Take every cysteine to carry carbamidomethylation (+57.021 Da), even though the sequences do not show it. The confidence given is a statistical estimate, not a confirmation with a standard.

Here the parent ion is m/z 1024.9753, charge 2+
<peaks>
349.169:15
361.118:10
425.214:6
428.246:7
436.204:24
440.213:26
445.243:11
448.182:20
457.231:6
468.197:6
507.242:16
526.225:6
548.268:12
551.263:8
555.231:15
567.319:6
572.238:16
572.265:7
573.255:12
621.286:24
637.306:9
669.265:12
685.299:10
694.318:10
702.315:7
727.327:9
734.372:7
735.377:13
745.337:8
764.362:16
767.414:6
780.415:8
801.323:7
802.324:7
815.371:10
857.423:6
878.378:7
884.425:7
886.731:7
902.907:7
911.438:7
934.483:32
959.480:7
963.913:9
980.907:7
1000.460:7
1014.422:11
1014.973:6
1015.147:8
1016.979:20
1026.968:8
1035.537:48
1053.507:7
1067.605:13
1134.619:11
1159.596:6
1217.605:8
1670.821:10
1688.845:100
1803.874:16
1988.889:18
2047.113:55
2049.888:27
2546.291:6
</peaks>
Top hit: NMDPLN(+0.98)DNVTSLLNASSDK, probability 50%; NMDPLNDN(+0.98)VTSLLNASSDK, probability 30%
The fragments leave the site open.
Fragment matches (best match):
349.169,y(3)
436.204,y(4)
507.242,y(5)
621.286,y(6)
734.372,y(7)
934.483,y(9)
1035.537,y(10)
1134.619,y(11)
1688.845,y(16)
1803.874,y(17)
361.118,b(3)
801.323,b(7)
1014.422,b(9)
1670.821,y(16)-H2O
669.265,b(6)-NH3
802.324,b(7) isotope

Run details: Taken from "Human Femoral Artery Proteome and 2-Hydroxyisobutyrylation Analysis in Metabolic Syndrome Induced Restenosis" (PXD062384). Biological source: Homo sapiens. The digestion used trypsin. The experiment used timsTOF Pro as its mass spectrometer. The software merged each recognised isotope cluster into one peak at charge 1.